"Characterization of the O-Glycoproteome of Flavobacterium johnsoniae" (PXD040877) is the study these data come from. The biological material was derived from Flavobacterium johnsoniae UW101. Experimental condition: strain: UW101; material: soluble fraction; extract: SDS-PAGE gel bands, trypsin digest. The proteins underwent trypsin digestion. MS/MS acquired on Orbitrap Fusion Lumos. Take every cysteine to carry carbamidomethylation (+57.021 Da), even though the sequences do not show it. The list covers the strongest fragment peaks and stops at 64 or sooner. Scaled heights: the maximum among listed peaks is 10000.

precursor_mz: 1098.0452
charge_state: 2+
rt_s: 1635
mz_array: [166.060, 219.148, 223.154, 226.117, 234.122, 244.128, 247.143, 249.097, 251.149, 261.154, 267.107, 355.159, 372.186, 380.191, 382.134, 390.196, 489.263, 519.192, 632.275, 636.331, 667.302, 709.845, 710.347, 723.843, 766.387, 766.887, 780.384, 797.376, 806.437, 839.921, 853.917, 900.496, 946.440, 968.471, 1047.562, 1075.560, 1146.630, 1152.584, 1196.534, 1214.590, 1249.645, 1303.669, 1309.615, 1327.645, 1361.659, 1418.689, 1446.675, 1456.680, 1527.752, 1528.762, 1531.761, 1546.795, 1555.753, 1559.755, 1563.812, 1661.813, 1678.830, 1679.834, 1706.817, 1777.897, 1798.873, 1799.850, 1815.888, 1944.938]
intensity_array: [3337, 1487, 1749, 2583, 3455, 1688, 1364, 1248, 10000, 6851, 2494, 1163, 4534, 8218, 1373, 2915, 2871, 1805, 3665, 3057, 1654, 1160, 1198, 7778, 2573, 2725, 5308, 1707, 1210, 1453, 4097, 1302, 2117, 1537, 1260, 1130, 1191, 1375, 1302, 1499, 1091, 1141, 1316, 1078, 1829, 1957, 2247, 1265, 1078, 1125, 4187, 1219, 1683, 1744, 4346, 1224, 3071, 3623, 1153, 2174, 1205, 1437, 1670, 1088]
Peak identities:
219.15,internal-FV-CO
223.15,a2
226.12,internal-PQ
244.13,y2-NH3
247.14,internal-FV
249.10,internal-HE-H2O
251.15,b2
261.15,y2
267.11,internal-HE
372.19,y3-H2O
380.19,b3
382.13,internal-EHD
390.20,y3
489.26,y4
519.19,internal-HEHD
632.28,b5
636.33,y5
723.84,b13++
780.38,b14++
806.44,y7
839.92,y15++
853.92,b15++
946.44,b8
1152.58,y10
1249.65,y11
1418.69,a13
1446.68,b13
1531.76,a14
1546.80,y14-NH3
1559.76,b14
1563.81,y14
1661.81,y15-NH3
1678.83,y15
1679.83,y15 M+1
1706.82,b15
1798.87,y16-NH3
1815.89,y16
1944.94,y17
Interpretation: IHEHDGTRPQAFGIFVENK - firm, 99%
Modifications: none | Elemental formula: C98H147N29O29 | Theoretical neutral mass: 2194.0919 Da | Precursor error: -7.3 ppm | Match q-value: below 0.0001 | Species: Flavobacterium johnsoniae | Precursor neutral mass: 2194.076 Da | Order not fixed by the main ion series: I1-H2, G6-R8, Q10-F12, N18-K19